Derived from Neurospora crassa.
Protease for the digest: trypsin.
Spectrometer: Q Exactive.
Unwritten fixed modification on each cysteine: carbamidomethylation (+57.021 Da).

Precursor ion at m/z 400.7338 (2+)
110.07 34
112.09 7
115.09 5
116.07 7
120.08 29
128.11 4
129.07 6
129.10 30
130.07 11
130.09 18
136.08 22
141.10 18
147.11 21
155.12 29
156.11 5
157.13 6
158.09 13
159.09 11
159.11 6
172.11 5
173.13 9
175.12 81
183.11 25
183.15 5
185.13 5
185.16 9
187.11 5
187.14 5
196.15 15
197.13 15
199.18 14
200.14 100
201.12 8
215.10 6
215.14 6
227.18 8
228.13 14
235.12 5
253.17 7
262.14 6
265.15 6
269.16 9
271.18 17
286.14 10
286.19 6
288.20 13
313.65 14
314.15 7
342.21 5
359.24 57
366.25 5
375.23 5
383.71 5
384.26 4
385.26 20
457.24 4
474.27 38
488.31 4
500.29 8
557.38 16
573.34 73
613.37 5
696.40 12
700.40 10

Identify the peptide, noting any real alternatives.
NIVDALR
Confidence: very high, 99%

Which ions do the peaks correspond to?
y1 (175.12), y2 (288.20), y3 (359.24), y4 (474.27), y5 (573.34), b2 (228.13), y1-NH3 (158.09), y2-NH3 (271.18), y3-NH3 (342.21), y4-NH3 (457.24), a2 (200.14), internal AL-CO (157.13), internal AL (185.13), internal VD-CO (187.11), internal VD (215.10), internal VDA (286.14), imm(R-NH3) (112.09)

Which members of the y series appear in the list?
y1, y2, y3, y4 and y5.

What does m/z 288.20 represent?
The peak at m/z 288.20 is y2: the last 2 residues (LR), charge 1+.

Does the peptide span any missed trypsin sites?
No missed sites.